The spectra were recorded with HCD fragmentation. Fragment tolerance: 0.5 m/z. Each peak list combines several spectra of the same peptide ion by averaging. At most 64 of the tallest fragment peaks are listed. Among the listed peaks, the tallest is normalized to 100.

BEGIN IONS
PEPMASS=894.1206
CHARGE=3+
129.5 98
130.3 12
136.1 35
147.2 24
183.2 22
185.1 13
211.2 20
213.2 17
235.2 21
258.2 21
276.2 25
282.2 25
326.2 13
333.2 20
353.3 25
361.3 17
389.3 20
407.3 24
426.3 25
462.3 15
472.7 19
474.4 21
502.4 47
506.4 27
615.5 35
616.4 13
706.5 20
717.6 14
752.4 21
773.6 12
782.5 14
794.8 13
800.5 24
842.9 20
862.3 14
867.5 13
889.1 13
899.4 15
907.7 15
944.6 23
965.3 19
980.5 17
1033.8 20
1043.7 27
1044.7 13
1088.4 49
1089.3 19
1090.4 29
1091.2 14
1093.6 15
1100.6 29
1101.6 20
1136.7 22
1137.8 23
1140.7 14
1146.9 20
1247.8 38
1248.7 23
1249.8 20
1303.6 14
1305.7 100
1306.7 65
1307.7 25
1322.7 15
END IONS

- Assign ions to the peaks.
  y1: 147.2
y2: 276.2
y3: 407.3
y4: 506.4
y6: 752.4
y7: 867.5
y8: 980.5
y9: 1093.6
y11: 1305.7
y12^2: 717.6
y19^2: 1033.8
y20^2: 1090.4
y21^2: 1146.9
b4: 389.3
b5: 502.4
b6: 615.5
b8: 773.6
b10: 944.6
b11: 1043.7
b12: 1100.6
b13: 1247.8
b16^2: 794.8
b18^2: 907.7
b19^2: 965.3
b21^2: 1088.4
a4: 361.3
a5: 474.4
b22^2 or y21-H2O^2: 1137.8
b6 isotope: 616.4
b11 isotope: 1044.7
b12 isotope: 1101.6
b13 isotope: 1248.7
y11 isotope: 1306.7

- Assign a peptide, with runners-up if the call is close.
  PGPHLITGNGVGFKPDILDMDVMEK
Assignment confidence: very strong

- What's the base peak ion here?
  The signal at m/z 1305.7 is annotated y11: the last 11 residues (PDILDMDVMEK), charge 1+.

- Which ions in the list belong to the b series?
  b4, b5, b6, b8, b10, b11, b12, b13, b16, b18, b19 and b21.

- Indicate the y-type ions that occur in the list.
  y1, y2, y3, y4, y6, y7, y8, y9, y11, y12, y19, y20 and y21.